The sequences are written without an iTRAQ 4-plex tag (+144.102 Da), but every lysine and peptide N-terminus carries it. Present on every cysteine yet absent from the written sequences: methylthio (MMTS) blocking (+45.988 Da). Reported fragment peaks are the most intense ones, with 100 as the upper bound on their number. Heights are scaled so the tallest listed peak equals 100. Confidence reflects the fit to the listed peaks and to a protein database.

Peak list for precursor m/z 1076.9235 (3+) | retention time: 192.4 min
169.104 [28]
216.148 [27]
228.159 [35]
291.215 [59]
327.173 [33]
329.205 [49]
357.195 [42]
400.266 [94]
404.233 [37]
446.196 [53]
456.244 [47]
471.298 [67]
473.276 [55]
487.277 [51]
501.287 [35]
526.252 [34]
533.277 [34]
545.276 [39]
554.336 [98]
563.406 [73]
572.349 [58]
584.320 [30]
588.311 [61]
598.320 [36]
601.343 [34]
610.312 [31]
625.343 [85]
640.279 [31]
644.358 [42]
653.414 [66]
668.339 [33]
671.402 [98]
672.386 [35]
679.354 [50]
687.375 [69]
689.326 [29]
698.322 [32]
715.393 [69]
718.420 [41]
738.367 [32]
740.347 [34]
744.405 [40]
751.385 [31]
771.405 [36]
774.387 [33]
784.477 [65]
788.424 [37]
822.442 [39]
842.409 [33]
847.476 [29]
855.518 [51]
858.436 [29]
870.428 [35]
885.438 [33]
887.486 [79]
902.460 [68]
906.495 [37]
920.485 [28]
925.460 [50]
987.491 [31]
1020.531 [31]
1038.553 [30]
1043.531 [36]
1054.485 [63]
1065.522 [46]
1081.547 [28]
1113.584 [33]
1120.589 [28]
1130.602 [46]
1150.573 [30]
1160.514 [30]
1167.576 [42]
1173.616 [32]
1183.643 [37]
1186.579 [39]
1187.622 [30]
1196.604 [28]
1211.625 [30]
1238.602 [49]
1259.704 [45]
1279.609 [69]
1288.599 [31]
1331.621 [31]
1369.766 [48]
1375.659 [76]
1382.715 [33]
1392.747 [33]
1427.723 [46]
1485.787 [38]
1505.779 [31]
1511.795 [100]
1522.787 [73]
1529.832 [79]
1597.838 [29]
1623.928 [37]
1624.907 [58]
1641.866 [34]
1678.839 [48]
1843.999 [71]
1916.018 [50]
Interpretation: TGAVDVTNYVDLLVGVVPVVNLEWIQK, 0.90
Modified residues: only the fixed ones
Monoisotopic mass: 3227.8049 Da
Taxon: Acidithiobacillus ferrooxidans
Precursor neutral mass: 3227.749 Da
Residues whose order the peaks leave open: T1-V4, V10-D11, V14-G15, V16-L22, W24-Q26
Peaks accounted for:
* 291.215 = y(1)
* 473.276 = b(4)
* 588.311 = b(5)
* 687.375 = b(6)
* 718.420 = y(4)
* 784.477 = y(12)^2
* 788.424 = b(7)
* 847.476 = y(5)
* 885.438 = b(8)-NH3
* 902.460 = b(8)
* 1065.522 = b(9)
* 1279.609 = b(11)
* 1369.766 = y(23)-H2O^2
* 1375.659 = b(12)-NH3
* 1505.779 = b(13)
Probable second peptide in the scan: ALAATVLAIPALADLGVFHALEQGDFFVGR, 3+, precursor 1076.26. Ions: b(3) 400.266, b(4) 471.298, b(5) 572.349, y(5) 625.343, y(9) 1054.485, y(10) 1167.576, y(11) 1238.602

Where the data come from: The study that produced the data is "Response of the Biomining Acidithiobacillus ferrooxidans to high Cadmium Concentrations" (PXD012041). Sample from Acidithiobacillus ferrooxidans ATCC 53993. Sample details: strain: ATCC 53993; material: cells; itraq mix: control (114), adapted to 100 mM CdSO4 (115), 60 min shock in 75 mM CdSO4 (116). Proteins were digested with trypsin. MS/MS acquired on TripleTOF 5600.